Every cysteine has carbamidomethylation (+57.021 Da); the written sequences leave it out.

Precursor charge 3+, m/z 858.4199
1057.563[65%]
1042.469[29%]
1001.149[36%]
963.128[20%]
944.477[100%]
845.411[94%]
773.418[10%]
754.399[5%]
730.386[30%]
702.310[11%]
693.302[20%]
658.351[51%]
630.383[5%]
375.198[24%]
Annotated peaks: 375.198: y3, 730.386: y6, 845.411: y7, 944.477: y8, 1057.563: y9, 754.399: b6, 1042.469: b9, 702.310: b12^2, 693.302: b12-H2O^2
Best hit: TYRYGICGAMETLLVDQQVAER
Estimated confidence: 90%
Modifications: only the fixed ones
Chemical formula: C110H177N31O36S2
Monoisotopic mass: 2572.2414 Da
Mass error: -1.4 ppm
Taxon: Pseudomonas putida
Order not shown by the fragments: T1-I6, C7-A9, M10-T12, Q17-V19, A20-R22

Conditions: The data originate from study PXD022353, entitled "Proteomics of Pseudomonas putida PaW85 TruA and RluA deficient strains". Species of origin: Pseudomonas putida KT2440. Digestion of the proteins employed trypsin. Recorded on LTQ Orbitrap XL.